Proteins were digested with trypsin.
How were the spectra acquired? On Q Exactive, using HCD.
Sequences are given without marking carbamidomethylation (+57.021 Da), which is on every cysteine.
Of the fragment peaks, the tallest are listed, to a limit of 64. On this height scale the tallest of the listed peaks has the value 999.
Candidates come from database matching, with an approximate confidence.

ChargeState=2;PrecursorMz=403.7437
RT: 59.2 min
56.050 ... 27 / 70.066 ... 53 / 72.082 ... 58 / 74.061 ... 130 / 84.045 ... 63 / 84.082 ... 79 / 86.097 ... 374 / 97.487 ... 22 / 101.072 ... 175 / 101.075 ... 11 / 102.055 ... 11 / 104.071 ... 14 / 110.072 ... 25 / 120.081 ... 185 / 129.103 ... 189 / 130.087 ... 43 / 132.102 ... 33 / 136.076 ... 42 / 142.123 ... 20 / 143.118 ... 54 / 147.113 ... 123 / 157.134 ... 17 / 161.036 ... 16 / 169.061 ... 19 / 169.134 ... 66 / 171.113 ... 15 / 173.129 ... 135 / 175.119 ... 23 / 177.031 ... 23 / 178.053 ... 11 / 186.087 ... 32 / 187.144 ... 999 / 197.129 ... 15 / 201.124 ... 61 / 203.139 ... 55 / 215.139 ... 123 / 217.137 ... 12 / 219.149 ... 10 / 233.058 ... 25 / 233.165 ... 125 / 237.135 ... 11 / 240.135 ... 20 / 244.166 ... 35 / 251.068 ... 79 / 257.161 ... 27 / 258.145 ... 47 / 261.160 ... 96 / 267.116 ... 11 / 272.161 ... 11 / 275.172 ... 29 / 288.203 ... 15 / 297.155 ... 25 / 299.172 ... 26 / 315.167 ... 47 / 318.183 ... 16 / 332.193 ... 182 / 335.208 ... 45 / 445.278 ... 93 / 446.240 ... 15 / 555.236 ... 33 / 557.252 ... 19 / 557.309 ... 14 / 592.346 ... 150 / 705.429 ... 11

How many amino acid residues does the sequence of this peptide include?
7 residues.

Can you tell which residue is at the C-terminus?
Lysine, K.

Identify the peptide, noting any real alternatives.
TLFLGQK
Probability correct: 99%

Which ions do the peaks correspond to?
{"a1": 74.061, "immonium Q-NH3": 84.045, "immonium K-NH3": 84.082, "immonium L/I": 86.097, "immonium Q": 101.072, "immonium F": 120.081, "y1-H2O": 129.103, "y1-NH3": 130.087, "int(LG-CO)": 143.118, "y1": 147.113, "int(LG)": 171.113, "int(GQ)": 186.087, "a2": 187.144, "b2-H2O": 197.129, "b2": 215.139, "int(LF-CO)": 233.165, "y2-H2O": 257.161, "y2-NH3": 258.145, "int(LF)": 261.160, "y2": 275.172, "int(LGQ)": 299.172, "y3-NH3": 315.167, "int(FLG)": 318.183, "y3": 332.193, "y4": 445.278, "int(FLGQ)": 446.240, "y5": 592.346, "y6": 705.429}

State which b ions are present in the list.
b2.